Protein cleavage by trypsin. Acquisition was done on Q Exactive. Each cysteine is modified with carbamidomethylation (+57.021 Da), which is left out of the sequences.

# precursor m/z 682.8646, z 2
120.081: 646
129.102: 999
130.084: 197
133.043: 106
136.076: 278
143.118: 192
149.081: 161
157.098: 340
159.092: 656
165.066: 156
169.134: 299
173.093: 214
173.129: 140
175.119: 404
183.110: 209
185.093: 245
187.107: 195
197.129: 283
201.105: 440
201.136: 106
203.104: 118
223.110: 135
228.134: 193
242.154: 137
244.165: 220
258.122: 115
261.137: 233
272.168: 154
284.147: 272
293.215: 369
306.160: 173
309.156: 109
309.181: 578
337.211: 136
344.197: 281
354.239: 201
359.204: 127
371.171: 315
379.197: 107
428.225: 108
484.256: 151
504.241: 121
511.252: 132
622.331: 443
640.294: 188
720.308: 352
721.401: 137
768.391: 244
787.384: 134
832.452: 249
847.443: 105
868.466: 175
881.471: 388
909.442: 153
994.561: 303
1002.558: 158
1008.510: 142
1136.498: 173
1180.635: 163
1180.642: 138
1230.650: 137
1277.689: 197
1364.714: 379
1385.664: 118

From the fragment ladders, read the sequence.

From precursor m/z 682.8646 and charge 2+, the neutral mass comes to 1363.715 Da.

Series: y; read from: C-terminus; start: water plus a proton (19.018):
y(n) 511.252: +492.234 = a stretch of undetermined residues
y(n) 640.294: +129.042 = E
y(n) 768.391: +128.097 = K
y(n) 881.471: +113.080 = L/I
y(n) 994.561: +113.090 = L/I
y(n) 1180.635: +186.074 = W
y(n) 1277.689: +97.054 = P
Subtracting the last y ion from MH+: 87.03 = S

For the b series, read from the N-terminus and start from a proton (1.007):
b2 185.093: +184.086 = a gap (could be P + S, in either order)
b3 371.171: +186.078 = W
b4 484.256: +113.085 = L/I

These steps get as far as SPWLLKE[492.234 Da], leaving the gaps open. Read L as L or I.

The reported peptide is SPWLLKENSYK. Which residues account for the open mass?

492.234 = NSYK (calculated 492.233)
The whole peptide comes to 1363.714 Da, against 1363.715 measured.

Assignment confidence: 99%
Explained peaks:
  129.102 y1-H2O+
  159.092 immonium W
  881.471 y7+
  1364.714 parent+
  157.098 a2+
  371.171 b3+
  994.561 y8+
  136.076 immonium Y
  185.093 b2+
  768.391 y6+
  130.084 y1-NH3+
  1277.689 y10+
  640.294 y5+
  1180.635 y9+
  484.256 b4+
  511.252 y4+
  379.197 y3-H2O+